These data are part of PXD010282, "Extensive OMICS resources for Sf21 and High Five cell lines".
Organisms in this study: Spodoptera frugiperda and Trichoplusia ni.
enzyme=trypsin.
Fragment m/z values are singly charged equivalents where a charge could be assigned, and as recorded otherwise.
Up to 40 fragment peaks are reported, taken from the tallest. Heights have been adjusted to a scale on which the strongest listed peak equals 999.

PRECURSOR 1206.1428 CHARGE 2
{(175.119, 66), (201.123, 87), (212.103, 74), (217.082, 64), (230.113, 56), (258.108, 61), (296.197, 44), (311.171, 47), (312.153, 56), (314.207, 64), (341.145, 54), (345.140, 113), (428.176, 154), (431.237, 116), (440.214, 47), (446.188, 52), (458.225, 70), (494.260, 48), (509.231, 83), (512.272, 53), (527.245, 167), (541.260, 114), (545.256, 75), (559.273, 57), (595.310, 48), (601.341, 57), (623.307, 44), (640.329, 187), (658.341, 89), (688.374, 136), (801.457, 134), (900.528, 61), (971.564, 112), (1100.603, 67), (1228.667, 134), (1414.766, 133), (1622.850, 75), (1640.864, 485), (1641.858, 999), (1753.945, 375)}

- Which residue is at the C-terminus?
  R, arginine.

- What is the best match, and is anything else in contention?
  ISEQTVLPESVQEAVLSAVGQAR
Certainty: 0.99

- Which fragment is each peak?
  y1+ at 175.119, b2+ at 201.123, QT-H2O internal at 212.103, SE internal at 217.082, QT internal at 230.113, EQ internal at 258.108, TVL-H2O internal at 296.197, b3-H2O+ at 312.153, TVL internal at 314.207, SEQ internal at 345.140, y4+ at 431.237, b4-H2O+ at 440.214, SEQT internal at 446.188, b4+ at 458.225, b5-H2O+ at 541.260, b5+ at 559.273, y6+ at 601.341, b6-H2O+ at 640.329, b6+ at 658.341, y7+ at 688.374, y8+ at 801.457, y9+ at 900.528, y10+ at 971.564, y11+ at 1100.603, y12+ at 1228.667, y14+ at 1414.766, y16-H2O+ at 1622.850, y16+ at 1640.864, y17+ at 1753.945